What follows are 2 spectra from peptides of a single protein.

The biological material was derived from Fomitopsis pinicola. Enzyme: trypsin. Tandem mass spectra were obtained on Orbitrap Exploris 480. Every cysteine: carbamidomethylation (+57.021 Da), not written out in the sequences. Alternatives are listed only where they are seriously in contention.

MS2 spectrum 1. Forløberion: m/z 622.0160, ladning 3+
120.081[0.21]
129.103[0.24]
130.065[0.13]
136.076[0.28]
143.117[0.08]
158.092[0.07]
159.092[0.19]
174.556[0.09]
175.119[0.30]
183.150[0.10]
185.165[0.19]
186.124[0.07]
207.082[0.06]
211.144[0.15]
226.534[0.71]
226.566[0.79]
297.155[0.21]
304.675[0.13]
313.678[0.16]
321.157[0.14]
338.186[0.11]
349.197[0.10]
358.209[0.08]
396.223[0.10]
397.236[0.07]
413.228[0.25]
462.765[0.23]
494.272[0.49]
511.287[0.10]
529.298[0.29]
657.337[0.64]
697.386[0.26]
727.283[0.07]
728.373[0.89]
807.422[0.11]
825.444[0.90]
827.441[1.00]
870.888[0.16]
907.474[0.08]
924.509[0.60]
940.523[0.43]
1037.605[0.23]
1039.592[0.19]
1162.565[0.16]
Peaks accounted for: 136.076 (imm(Y)), 158.092 (y1-NH3), 175.119 (y1), 297.155 (PAQ internal), 304.675 (b6-H2O^2), 313.678 (b6^2), 321.157 (y2-NH3), 338.186 (y2), 349.197 (b7^2), 396.223 (PAQV internal), 413.228 (b8^2), 462.765 (b9^2), 494.272 (y4), 511.287 (b5-H2O), 529.298 (b5), 657.337 (y5), 697.386 (b7), 728.373 (y6), 825.444 (b8), 827.441 (y7), 907.474 (b9-NH3), 924.509 (b9), 940.523 (y8), 1037.605 (b10), 1039.592 (y9)
Suggested sequence: KLDATPAQVLVAYGVYR
Est. probability: 0.99

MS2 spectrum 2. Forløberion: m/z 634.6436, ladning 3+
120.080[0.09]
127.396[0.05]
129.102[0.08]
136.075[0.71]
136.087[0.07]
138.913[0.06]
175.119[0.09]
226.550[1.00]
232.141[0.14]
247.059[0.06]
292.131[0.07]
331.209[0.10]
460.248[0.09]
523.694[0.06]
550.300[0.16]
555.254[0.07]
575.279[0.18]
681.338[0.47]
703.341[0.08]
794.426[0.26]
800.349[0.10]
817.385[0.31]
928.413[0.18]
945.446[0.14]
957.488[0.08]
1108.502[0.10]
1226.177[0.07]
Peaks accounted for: 136.075 (imm(Y)), 175.119 (y1), 232.141 (y2), 292.131 (YQ internal), 331.209 (y3), 460.248 (y4), 550.300 (b5), 575.279 (y5), 681.338 (b6), 703.341 (y6), 794.426 (b7), 800.349 (y7-NH3), 817.385 (y7), 928.413 (y8-NH3), 945.446 (y8), 957.488 (b8), 1108.502 (y9)
Suggested sequence: HLDLAMIYQNQDEVGR
Est. probability: 0.99

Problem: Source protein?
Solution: NADP-dependent oxidoreductase domain-containing protein (FOMPIDRAFT_1022863, S8FMI1, Fomitopsis schrenkii).

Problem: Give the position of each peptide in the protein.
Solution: HLDLAMIYQNQDEVGR (44-59), KLDATPAQVLVAYGVYR (239-255).

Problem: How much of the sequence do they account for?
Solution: Of 326 residues, they cover 33 (10%).